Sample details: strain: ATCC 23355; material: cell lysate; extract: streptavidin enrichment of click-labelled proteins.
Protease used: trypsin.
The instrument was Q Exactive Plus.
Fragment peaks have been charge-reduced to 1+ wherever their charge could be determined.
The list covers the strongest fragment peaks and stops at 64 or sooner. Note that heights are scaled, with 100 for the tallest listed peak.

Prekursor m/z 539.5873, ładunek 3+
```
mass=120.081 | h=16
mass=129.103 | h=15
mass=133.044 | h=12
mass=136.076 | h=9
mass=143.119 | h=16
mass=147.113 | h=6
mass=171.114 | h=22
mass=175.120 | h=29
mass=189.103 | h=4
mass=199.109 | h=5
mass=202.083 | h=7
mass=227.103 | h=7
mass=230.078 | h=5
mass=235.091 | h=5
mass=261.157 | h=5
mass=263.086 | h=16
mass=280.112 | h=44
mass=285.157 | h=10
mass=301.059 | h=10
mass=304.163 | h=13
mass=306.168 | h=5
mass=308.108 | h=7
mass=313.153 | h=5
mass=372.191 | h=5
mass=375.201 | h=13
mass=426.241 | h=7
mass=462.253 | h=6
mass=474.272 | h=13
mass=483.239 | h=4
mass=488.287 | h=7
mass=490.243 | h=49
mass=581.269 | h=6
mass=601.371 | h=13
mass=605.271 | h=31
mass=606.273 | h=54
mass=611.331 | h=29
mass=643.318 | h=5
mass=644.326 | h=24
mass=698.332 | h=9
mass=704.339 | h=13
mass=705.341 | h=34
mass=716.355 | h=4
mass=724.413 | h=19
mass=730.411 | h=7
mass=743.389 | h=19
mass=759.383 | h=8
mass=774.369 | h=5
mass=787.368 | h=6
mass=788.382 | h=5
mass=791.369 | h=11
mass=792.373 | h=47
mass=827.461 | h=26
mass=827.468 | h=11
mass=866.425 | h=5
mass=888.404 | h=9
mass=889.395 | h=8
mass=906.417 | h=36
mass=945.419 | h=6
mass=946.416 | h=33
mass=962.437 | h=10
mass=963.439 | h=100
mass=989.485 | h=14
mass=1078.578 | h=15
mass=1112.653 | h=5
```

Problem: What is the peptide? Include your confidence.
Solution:
* C(cam)FENDNIIHVNNK (near certain, 99%)

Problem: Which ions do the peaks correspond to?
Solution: imm(F) 120.08 | y1-H2O 129.10 | a1 133.04 | y1 147.11 | y2 261.16 | a2 280.11 | y5 2+ 306.17 | b2 308.11 | y3 375.20 | y4 474.27 | y5 611.33 | y6 724.41

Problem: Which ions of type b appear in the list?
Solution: b2.